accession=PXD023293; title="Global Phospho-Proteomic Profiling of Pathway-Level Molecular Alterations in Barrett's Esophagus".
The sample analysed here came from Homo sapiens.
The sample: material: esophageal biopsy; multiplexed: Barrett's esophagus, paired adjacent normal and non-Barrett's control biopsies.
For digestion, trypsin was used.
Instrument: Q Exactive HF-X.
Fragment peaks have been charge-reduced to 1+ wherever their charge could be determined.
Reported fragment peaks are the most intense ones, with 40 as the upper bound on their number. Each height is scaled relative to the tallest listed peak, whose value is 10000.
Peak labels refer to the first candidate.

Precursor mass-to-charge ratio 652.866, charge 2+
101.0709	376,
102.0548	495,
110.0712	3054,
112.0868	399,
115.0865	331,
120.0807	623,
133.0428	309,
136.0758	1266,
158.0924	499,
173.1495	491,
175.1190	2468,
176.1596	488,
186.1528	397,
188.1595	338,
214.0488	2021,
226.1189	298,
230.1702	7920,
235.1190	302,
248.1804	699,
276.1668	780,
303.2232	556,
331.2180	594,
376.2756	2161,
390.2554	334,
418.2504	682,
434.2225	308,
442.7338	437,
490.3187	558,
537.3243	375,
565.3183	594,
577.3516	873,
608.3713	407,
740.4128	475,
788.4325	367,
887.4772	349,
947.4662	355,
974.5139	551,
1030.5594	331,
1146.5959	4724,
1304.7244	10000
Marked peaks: immonium F at 120.0807, immonium Y at 136.0758, whole tag at 230.1702, a1 at 303.2232, b1 at 331.2180, y1 at 376.2756, a2 at 390.2554, b2 at 418.2504, y2 at 490.3187, a3 at 537.3243, b3 at 565.3183, y3 at 577.3516, y4 at 740.4128, y5 at 887.4772, y6 at 974.5139, precursor at 1304.7244
Proposed peptide: (tmt)-TSFYSNK(tmt)
Match probability: 0.99
Backbone bonds with an ion: 6 of 6; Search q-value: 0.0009; Precursor neutral mass: 1303.717 Da